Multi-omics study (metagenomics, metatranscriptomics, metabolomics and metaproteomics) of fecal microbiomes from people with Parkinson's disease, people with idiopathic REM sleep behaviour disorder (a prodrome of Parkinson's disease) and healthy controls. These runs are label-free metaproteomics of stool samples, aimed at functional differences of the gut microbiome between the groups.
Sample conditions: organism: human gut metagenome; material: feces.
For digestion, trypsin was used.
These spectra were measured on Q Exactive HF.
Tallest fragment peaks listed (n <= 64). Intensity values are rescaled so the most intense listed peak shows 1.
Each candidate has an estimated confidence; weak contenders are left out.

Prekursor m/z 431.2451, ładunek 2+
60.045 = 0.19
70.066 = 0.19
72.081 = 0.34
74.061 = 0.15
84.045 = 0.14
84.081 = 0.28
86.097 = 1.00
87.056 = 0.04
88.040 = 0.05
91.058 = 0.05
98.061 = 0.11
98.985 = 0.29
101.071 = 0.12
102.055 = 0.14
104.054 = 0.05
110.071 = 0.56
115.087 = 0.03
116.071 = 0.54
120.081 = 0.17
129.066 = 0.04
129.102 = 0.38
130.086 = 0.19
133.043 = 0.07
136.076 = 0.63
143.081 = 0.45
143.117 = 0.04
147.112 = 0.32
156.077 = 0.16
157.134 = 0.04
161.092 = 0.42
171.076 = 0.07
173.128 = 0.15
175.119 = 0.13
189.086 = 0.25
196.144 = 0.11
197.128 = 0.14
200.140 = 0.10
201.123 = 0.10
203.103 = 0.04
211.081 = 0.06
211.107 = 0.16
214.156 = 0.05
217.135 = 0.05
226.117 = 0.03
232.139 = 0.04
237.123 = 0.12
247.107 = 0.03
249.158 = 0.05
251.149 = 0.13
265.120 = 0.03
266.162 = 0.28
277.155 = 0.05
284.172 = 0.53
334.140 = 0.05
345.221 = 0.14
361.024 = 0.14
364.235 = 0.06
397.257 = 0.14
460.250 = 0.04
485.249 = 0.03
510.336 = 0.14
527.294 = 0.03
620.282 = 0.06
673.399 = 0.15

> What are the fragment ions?
| m/z | ion |
|---|---|
| 60.045 | a1+ |
| 74.061 | imm(T) |
| 84.081 | imm(K-NH3) |
| 86.097 | imm(L/I) |
| 110.071 | imm(H) |
| 129.102 | y1-H2O+ |
| 130.086 | y1-NH3+ |
| 136.076 | imm(Y) |
| 147.112 | y1+ |
| 161.092 | a2+ |
| 171.076 | b2-H2O+ |
| 189.086 | b2+ |
| 249.158 | int(YL-CO) |
| 251.149 | int(IH) |
| 266.162 | y2-H2O+ |
| 277.155 | int(YL) |
| 284.172 | y2+ |
| 334.140 | b3-H2O+ |
| 364.235 | int(LIH) |
| 397.257 | y3+ |
| 510.336 | y4+ |
| 527.294 | int(YLIH) |
| 673.399 | y5+ |

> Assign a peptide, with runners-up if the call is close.
#1 STYLIHK, probability 0.95

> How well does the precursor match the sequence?
Computed m/z 431.2451, giving +0.1 ppm error.

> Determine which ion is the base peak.
m/z 86.097 corresponds to imm(L/I), i.e. the immonium ion of leucine or isoleucine.

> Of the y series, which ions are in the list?
y1, y2, y3, y4 and y5.

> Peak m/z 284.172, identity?
Assignment for m/z 284.172: y2+, i.e. the last 2 residues (HK), charge 1+.